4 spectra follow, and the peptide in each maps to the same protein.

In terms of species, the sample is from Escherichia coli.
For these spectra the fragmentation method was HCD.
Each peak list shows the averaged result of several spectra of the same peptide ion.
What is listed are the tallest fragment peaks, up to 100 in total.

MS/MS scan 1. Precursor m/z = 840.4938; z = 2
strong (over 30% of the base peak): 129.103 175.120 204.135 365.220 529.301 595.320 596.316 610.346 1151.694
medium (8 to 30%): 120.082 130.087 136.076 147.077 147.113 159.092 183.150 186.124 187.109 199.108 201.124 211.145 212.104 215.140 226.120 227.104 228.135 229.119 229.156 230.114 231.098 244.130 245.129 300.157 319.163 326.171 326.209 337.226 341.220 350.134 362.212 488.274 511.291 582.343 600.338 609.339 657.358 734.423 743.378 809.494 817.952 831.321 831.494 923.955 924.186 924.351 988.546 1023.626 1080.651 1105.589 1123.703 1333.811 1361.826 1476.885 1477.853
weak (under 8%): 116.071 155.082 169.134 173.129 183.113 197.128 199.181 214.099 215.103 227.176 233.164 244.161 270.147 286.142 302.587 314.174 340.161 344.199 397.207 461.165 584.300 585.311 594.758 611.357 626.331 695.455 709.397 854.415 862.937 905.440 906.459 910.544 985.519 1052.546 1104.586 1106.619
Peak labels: 129.103 = y1-18; 130.087 = y1-17; 147.113 = y1; 186.124 = y2-18; 187.109 = y2-17; 204.135 = y2; 226.120 = int GAP; 286.142 = int IDG; 319.163 = y3; 326.171 = int PID; 341.220 = b4; 397.207 = int APID; 511.291 = y5-18; 529.301 = y5; 600.338 = y6; 657.358 = y7; 695.455 = b7; 809.494 = b8; 831.494 = prec-18(2+); 910.544 = b9; 985.519 = y10; 1023.626 = b10; 1080.651 = b11; 1123.703 = a12; 1151.694 = b12; 1361.826 = b14; 1476.885 = b15
Possible peptides:
* GLLGRVVNTLGAPIDGK (99%)

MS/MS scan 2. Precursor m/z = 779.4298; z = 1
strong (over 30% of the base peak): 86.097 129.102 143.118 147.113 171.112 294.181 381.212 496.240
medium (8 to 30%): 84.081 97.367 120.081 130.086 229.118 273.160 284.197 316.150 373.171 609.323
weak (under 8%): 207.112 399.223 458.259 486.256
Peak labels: 84.081 = imm(K-17); 86.097 = imm(L/I); 120.081 = imm(F); 129.102 = y1-18; 143.118 = a2; 147.113 = y1; 171.112 = b2; 229.118 = int LD; 284.197 = b3; 294.181 = y2; 316.150 = int LDS; 381.212 = y3; 399.223 = b4; 458.259 = a5; 486.256 = b5; 496.240 = y4; 609.323 = y5
Possible peptides:
* GILDSFK (99%)

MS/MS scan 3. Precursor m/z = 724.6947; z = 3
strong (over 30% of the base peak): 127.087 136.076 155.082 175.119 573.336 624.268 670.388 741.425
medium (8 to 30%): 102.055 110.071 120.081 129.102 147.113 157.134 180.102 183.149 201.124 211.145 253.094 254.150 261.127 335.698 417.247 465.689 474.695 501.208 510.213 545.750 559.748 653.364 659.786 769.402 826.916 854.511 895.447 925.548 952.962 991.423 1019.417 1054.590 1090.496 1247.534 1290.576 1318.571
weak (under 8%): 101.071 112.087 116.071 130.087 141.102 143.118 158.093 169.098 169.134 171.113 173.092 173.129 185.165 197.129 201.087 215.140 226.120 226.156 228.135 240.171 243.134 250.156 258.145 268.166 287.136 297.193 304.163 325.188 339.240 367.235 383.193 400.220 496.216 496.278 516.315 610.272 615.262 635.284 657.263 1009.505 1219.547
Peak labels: 102.055 = imm(E); 110.071 = imm(H); 112.087 = imm(R-17); 120.081 = imm(F); 127.087 = a2; 141.102 = int AP-28; 143.118 = int AV-28; 155.082 = b2; 158.093 = y1-17; 169.098 = int AP; 171.113 = int AV; 173.092 = int EA-28; 175.119 = y1; 183.149 = int PL-28; 201.087 = int EA; 211.145 = int PL; 215.140 = int IE-28; 226.120 = int APG; 240.171 = a3; 243.134 = int IE; 250.156 = b3-18; 253.094 = int DH; 254.150 = int PGV; 258.145 = int SAV; 268.166 = b3; 287.136 = y2-17; 304.163 = y2; 325.188 = int APGV; 335.698 = y6(2+); 367.235 = int PGVI; 383.193 = b4; 400.220 = y3-17; 417.247 = y3; 465.689 = b9-18(2+); 474.695 = b9(2+); 496.278 = int PGVIE; 501.208 = b10-18(2+); 510.213 = b10(2+); 516.315 = y4; 559.748 = b11(2+); 573.336 = y5; 615.262 = b12-18(2+); 624.268 = b12(2+); 653.364 = y6-17; 657.263 = b6; 659.786 = b13(2+); 670.388 = y6; 741.425 = y7; 826.916 = y16(2+); 854.511 = y8; 895.447 = y17(2+); 925.548 = y9; 952.962 = y18(2+); 991.423 = a10; 1009.505 = y19(2+); 1019.417 = b10; 1054.590 = y10; 1219.547 = a12; 1247.534 = b12; 1290.576 = a13; 1318.571 = b13
Possible peptides:
* GPLDHDGFSAVEAIAPGVIER with a sodium ion in place of a proton (+21.982 Da) (unlocalised) (99%)

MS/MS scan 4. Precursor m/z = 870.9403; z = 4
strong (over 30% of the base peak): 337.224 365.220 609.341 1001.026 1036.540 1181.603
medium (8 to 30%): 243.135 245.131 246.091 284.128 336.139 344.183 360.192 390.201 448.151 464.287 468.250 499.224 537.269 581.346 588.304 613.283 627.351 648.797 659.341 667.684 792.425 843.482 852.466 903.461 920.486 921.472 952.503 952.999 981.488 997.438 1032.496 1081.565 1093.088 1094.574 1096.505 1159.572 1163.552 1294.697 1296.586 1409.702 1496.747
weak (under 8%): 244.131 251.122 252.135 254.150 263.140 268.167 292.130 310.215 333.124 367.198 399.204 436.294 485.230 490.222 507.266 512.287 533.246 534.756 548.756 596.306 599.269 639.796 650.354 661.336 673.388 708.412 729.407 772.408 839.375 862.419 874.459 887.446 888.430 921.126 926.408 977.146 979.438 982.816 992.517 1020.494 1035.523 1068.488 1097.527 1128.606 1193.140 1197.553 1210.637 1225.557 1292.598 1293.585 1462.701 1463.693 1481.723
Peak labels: 254.150 = int PGV; 268.167 = b3; 292.130 = int GFS; 367.198 = y3; 468.250 = y4; 490.222 = b10-18(2+); 499.224 = b10(2+); 548.756 = b11(2+); 596.306 = y5; 613.283 = b12(2+); 639.796 = b13-18(2+); 648.797 = b13(2+); 667.684 = y18(3+); 792.425 = y7; 839.375 = b8; 852.466 = y24(3+); 874.459 = y15(2+); 903.461 = y8-17; 920.486 = y8; 926.408 = b9; 952.503 = y17(2+); 952.999 = y17(2+)+i; 979.438 = b10-18; 992.517 = y18-17(2+); 997.438 = b10; 1001.026 = y18(2+); 1035.523 = y9; 1036.540 = y19(2+); 1093.088 = y20(2+); 1096.505 = b11; 1097.527 = b11+i; 1128.606 = y21(2+); 1193.140 = y22(2+); 1197.553 = a12; 1225.557 = b12; 1296.586 = b13; 1409.702 = b14; 1462.701 = b15-18; 1463.693 = b15-18+i
Possible peptides:
* GPLDHDGFSAVEAIAPGVIERQSVDQPVQTGYK (99%)

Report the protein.
ATP synthase subunit alpha (atpA, P0ABB0).

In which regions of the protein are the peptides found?
GLLGRVVNTLGAPIDGK (102-118), GPLDHDGFSAVEAIAPGVIER (119-139), GPLDHDGFSAVEAIAPGVIERQSVDQPVQTGYK (119-151), GILDSFK (502-508).

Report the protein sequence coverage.
57 of 513 residues; coverage 11%.